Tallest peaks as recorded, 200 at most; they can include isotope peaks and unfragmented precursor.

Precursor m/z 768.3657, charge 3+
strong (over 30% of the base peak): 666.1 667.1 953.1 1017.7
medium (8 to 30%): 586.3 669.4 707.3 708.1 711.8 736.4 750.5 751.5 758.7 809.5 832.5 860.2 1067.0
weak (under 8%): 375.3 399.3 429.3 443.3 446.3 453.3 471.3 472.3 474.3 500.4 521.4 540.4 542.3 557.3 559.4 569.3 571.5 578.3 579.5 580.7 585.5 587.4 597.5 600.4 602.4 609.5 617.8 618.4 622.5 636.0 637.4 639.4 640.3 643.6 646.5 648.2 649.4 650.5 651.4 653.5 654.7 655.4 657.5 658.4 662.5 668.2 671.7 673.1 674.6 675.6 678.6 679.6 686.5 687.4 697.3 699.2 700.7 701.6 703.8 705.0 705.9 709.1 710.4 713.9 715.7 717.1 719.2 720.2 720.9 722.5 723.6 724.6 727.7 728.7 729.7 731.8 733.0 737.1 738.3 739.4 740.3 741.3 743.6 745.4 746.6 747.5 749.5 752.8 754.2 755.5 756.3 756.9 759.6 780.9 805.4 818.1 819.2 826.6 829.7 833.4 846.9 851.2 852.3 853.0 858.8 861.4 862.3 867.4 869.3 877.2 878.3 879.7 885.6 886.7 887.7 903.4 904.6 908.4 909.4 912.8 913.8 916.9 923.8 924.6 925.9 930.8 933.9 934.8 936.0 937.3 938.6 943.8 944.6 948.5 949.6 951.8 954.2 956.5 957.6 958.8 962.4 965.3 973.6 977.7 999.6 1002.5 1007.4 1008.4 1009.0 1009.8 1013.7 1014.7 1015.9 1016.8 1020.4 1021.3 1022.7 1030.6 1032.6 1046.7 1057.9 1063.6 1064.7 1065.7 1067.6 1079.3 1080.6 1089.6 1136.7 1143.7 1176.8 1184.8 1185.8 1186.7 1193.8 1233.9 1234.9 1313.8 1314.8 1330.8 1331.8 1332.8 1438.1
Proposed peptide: GIVEWTGDTALKEAYSEYDR
Confidence: very strong, 99%
Theoretical neutral mass: 2302.0754 Da | Error: -0.0 ppm | Precursor neutral mass: 2302.075 Da | Residues the ladder does not order: G1-I2, G7-E13, S16-R20
Fragment annotation: 953.1 y16^2, 1017.7 y17^2, 860.2 y15^2, 711.8 y18^3, 809.5 y14^2, 1067.0 y18^2, 832.5 y6, 736.4 b14^2, 669.4 y5, 903.4 y7, 833.4 y6+i

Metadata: The sample: run type: fraction series; organism: Methanosaeta and Candidatus Velamenicoccus archaeovorus (enrichment culture); material: cells; medium: methanogenic medium with limonene as carbon source; fraction: gel slice 10. Proteolysis was carried out with trypsin. Instrument = LTQ Orbitrap Velos; fragmentation = CID. Low-resolution MS/MS; allow 0.5 m/z on fragment masses.